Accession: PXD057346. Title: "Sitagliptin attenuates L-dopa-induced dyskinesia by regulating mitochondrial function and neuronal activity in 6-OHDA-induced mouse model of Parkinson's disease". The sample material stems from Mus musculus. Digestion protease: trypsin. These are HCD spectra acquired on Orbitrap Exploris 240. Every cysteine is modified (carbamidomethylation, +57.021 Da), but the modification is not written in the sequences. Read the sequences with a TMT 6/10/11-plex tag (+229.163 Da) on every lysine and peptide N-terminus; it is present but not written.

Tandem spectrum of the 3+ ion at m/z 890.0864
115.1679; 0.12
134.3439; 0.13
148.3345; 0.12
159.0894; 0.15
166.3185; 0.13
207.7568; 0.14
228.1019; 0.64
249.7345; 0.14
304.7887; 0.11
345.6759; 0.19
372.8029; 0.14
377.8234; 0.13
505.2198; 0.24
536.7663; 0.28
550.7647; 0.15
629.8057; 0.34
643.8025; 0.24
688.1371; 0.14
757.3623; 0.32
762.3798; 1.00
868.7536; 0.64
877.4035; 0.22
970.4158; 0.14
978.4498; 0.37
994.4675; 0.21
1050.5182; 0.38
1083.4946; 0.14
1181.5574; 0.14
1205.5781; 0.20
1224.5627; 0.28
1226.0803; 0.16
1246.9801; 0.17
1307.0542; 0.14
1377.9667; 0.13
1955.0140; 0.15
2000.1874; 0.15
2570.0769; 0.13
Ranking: {"CDM[Oxidation]RENLWLNLTDGSILCGR": 0.90}
Calculated mass: 2667.2770 Da
Error: -14.8 ppm
From protein: Ubiquitin carboxyl-terminal hydrolase 5 (Usp5, P56399)
Precursor neutral mass: 2667.237 Da
Residues the ladder does not order: C1-D2, M3-L9, N10-L11, G14-R20
Identified fragments:
762.3798 y7
868.7536 parent-CH4SO^3
978.4498 y9
505.2198 b2
877.4035 y8
1205.5781 y11
159.0894 W immonium